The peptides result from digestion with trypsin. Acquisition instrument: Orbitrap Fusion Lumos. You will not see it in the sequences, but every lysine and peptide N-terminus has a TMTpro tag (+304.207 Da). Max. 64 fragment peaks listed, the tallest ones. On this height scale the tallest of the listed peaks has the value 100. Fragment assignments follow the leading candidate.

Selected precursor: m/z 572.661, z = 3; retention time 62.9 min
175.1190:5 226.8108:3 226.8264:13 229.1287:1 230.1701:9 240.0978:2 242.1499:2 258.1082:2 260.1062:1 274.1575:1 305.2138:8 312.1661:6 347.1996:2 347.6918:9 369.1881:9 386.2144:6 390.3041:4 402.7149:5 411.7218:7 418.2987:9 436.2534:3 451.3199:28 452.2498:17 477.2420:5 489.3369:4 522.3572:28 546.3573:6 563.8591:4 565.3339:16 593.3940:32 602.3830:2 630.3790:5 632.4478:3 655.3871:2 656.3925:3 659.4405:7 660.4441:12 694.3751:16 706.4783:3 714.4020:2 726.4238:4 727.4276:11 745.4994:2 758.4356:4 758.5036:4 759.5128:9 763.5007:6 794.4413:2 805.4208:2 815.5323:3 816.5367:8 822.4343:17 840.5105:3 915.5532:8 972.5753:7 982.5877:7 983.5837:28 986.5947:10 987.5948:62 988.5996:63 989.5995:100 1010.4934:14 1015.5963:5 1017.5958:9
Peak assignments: 451.3199 y_1 +K, 522.3572 y_2 +A, 593.3940 y_3 +A, 706.4783 y_4 +I, 763.5007 y_5 +G, 452.2498 b_1 +M(+15.99), 565.3339 b_2 +L, 694.3751 b_3 +E, 822.4343 b_4 +Q, 1010.4934 b_6 +MG, 630.3790 b_3-CH4SO, 758.4356 b_4-CH4SO, 794.4413 a_4, 242.1499 internal GIA, 305.2138 cleaved tag
Proposed sequence: M(+15.99)LEQMGIAAK - 0.99
Matched intensity: 29%
Measured neutral mass: 1714.961 Da
Order not fixed by the main ion series: none
Likely also present: LAGLVGPGR, 2+, precursor 572.36. Ions: 175.1190 y_1, 386.2144 y_4, 489.3369 b_2, 546.3573 b_3, 655.3871 y_7, 659.4405 b_4, 726.4238 y_8, 815.5323 b_6